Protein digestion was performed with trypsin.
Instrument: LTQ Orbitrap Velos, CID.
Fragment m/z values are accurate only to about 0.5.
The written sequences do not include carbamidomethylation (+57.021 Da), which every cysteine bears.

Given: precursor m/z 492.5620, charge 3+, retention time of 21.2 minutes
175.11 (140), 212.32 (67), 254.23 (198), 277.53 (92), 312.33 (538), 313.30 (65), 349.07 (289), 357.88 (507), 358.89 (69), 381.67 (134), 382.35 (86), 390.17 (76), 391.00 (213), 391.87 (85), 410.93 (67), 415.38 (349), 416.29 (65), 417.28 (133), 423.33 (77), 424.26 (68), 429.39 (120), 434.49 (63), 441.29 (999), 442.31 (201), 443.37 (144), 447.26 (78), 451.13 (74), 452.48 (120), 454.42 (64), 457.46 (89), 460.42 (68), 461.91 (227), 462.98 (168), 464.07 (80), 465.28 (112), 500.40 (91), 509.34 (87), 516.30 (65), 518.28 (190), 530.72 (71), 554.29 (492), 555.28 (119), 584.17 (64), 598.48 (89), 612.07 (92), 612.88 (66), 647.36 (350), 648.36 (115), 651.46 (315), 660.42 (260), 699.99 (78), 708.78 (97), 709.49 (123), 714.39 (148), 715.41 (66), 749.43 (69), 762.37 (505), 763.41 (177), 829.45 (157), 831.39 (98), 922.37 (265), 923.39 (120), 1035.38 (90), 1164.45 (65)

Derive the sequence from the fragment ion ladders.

A neutral mass of 1474.664 Da follows from the precursor at m/z 492.5620 with charge 3+.

y ladder as read from the C-terminus, with water plus a proton (19.018) as the base:
y1 175.11: +156.09 = R
y2 312.33: +137.22 = H
y3 441.29: +128.96 = E
y4 554.29: +113.00 = L/I
y5 714.39: +160.10 = C(+57.02)
y6 829.45: +115.06 = D
Last y ion to whole peptide (MH+): 646.22 = residues left unassigned

b series from the N-terminal end, starting value H+ (1.007):
b2 254.23: +253.22 = possibly P + R (order not shown)
b3 417.28: +163.05 = Y
b5 647.36: +230.08 = possibly D + D, or E + T, or M + V (order not shown)
b6 762.37: +115.01 = D
b7 922.37: +160.00 = C(+57.02)
b8 1035.38: +113.01 = L/I
b9 1164.45: +129.07 = E
Last b -> MH+ - H2O (whole peptide): 293.21 = possibly H + R (order not shown)

Result: (253.22 Da)Y(230.08 Da)DCLEHR, incomplete where a mass is shown. Each L may be isoleucine.

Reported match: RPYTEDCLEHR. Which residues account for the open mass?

253.22 = RP (calculated 253.154)
230.08 = TE (calculated 230.090)
Calculated mass 1474.662 Da; observed 1474.664 Da.

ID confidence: 0.99
Assigned peaks: 175.11 (y1), 254.23 (b2), 277.53 (y6+++ or y4++), 312.33 (y2), 357.88 (y5++), 381.67 (b6++), 415.38 (y6++), 417.28 (b3), 423.33 (y3-H2O), 441.29 (y3), 442.31 (y3 isotope), 461.91 (b7++), 500.40 (b4-H2O), 509.34 (b8-H2O++), 518.28 (b4 or b8++), 554.29 (y4), 555.28 (y4 isotope), 612.07 (y9++), 647.36 (b5), 648.36 (b5 isotope), 651.46 (b10++), 660.42 (y10++), 714.39 (y5), 715.41 (y5 isotope), 762.37 (b6), 763.41 (b6 isotope), 829.45 (y6), 922.37 (b7), 923.39 (b7 isotope), 1035.38 (b8), 1164.45 (b9)